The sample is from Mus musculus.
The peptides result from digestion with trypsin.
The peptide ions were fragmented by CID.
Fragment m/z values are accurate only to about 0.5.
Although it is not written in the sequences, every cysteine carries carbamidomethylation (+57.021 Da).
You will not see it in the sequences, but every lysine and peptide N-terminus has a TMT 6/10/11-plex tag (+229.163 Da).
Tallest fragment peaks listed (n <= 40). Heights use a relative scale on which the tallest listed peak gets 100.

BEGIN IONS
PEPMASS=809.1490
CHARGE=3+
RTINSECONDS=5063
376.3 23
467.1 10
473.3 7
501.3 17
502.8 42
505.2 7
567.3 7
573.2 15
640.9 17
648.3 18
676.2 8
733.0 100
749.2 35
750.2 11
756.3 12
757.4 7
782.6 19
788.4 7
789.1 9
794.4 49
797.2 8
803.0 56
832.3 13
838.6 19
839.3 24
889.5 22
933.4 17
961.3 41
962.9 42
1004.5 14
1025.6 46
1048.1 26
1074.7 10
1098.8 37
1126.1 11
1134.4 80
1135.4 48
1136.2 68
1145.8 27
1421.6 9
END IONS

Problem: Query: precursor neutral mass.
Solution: That works out to 2424.425 Da: (m/z − 1.00728) × 3.

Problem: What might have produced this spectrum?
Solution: TGLFTPDLAFEATVKK (high)

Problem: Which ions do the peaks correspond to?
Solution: 376.3 is y1, 467.1 is y4^2+, 473.3 is a3, 501.3 is b3, 502.8 is y5^2+, 567.3 is y6^2+, 573.2 is b9^2+, 640.9 is y7^2+, 648.3 is b4, 676.2 is y8^2+, 733.0 is y9^2+, 749.2 is b5, 750.2 is b5 13C, 788.4 is b13-H2O^2+, 797.2 is b13^2+, 803.0 is prec-H2O^3+, 832.3 is y3, 839.3 is y11^2+, 889.5 is y12^2+, 933.4 is y4, 961.3 is b7, 962.9 is y13^2+, 1004.5 is y5, 1025.6 is b15^2+, 1048.1 is y15^2+, 1421.6 is b11

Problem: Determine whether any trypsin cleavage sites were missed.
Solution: 1: after K15.

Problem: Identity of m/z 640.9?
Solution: The ion observed at m/z 640.9 is y7^2+. It represents the last 7 residues (FEATVKK), charge 2+.